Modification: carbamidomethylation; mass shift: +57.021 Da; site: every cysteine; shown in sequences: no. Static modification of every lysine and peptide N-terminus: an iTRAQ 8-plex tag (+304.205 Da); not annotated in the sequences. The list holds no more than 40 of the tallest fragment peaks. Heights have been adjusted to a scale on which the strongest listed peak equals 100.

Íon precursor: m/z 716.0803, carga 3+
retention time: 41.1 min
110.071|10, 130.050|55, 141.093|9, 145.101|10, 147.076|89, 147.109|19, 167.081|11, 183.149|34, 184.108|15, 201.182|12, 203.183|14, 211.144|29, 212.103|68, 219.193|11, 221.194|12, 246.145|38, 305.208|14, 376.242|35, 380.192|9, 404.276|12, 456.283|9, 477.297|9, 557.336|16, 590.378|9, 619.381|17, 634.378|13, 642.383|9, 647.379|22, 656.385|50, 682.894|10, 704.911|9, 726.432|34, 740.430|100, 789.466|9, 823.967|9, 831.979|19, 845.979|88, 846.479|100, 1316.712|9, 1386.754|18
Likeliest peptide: ATLAQRPAPTPAPNPLVQ (99%)
PTMs: only the fixed ones
Explained intensity: 71%
Bond coverage: 10 of 17
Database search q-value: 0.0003
Protein: MYG1 exonuclease (MYG1, A0A452G852)
Position in protein: 364-381
Protein's organism: Capra hircus
Observed mass: 2145.219 Da
Order not shown by the fragments: A1-T2, A4-Q5, R6-A8, P9-T10, P13-N14, P15-L16
Identified fragments:
| m/z | ion |
|---|---|
| 130.050 | y1-NH3 |
| 147.076 | y1 |
| 183.149 | int(PL-CO) |
| 184.108 | int(PN-CO) |
| 211.144 | int(PL) |
| 212.103 | int(PN) |
| 246.145 | y2 |
| 380.192 | int(PAPN) |
| 456.283 | y4 |
| 477.297 | b2 |
| 557.336 | b8++ |
| 590.378 | b3 |
| 647.379 | b10-H2O++ |
| 656.385 | b10++ |
| 704.911 | b11++ |
| 740.430 | b12++ |
| 789.466 | b5 |
| 845.979 | b14++ |
| 846.479 | b14++ 13C |

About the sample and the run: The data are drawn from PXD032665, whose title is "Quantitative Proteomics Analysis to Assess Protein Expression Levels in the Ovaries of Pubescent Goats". The sample originates from Capra hircus. The sample: strain: Anhui white goat; material: ovary; itraq mix: prepubertal and pubertal ovaries. The protease used was trypsin. The peptides were measured on Q Exactive HF.